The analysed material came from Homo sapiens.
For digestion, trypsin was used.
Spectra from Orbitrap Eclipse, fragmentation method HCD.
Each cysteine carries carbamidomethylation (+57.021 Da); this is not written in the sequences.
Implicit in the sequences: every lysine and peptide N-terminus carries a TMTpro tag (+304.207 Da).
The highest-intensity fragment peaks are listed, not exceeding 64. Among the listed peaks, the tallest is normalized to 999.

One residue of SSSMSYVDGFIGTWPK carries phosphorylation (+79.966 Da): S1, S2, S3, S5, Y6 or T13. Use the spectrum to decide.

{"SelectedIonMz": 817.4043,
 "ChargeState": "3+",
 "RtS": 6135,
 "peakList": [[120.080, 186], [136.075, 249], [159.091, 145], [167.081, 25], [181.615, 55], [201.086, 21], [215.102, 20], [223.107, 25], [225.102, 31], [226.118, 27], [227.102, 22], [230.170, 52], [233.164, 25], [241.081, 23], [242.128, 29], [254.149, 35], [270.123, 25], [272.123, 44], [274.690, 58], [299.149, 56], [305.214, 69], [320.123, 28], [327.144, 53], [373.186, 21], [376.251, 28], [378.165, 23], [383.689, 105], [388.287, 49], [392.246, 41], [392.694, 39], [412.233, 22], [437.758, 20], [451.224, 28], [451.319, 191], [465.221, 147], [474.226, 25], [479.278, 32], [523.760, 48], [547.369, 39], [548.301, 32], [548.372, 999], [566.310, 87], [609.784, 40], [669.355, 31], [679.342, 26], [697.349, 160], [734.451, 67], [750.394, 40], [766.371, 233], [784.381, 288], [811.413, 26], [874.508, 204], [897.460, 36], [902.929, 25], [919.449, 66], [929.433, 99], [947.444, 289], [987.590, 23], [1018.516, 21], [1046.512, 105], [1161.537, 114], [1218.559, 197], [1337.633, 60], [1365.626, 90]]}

A fit to b6+ at 947.444, b8+ at 1161.537 and b9+ at 1218.559 is obtained with T13 and not with Y6. Judged by b5+ at 784.381, b6+ at 947.444 and b9+ at 1218.559, the fit is to T13 and not to S5. Fits T13, not S3: b5+ at 784.381, b6+ at 947.444 and b9+ at 1218.559. It is on T13, making the peptide SSSMSYVDGFIGT[+79.9663]WPK.

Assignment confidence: 0.99
Assigned peaks:
548.372,y2+
947.444,b6+
784.381,b5+
136.075,Imm-Y
766.371,b5-H2O+
874.508,y5-H3PO4+
1218.559,b9+
451.319,y1+
120.080,Imm-F
697.349,b4+
159.091,Imm-W
1161.537,b8+
1046.512,b7+
929.433,b6-H2O+
1365.626,b10+
566.310,b3+
305.214,whole tag
734.451,y3+
919.449,a6+
1337.633,a10+
274.690,y2++
272.123,int(VDG)
392.246,b1+
897.460,y4-H2O+
548.301,b3-H2O+
479.278,b2+
669.355,a4+
320.123,int(DGF)
679.342,b4-H2O+
378.165,int(YVD)
987.590,y6-H3PO4+
1018.516,a7+
215.102,int(VD)
437.758,y5-H3PO4++